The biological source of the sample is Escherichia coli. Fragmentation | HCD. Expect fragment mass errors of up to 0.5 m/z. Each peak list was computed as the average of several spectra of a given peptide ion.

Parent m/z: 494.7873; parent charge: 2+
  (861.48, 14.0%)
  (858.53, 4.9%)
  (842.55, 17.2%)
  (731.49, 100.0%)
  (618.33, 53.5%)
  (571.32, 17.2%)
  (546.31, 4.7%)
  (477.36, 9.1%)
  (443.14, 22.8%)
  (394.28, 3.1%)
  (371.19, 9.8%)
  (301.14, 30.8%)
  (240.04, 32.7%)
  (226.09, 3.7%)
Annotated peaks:
y7	731.49
y6	618.33
b2-H2O	240.04
b5	571.32
b8	842.55
b3	371.19
Assignment: KEIAEIASK, 0.99
Modifications: none; Molecular formula: C43H77N11O15; Monoisotopic mass: 987.5601 Da; Bond coverage: 4 of 8; Species: Escherichia coli; Stretches of unproven order: K1-E2, A4-E5, I6-S8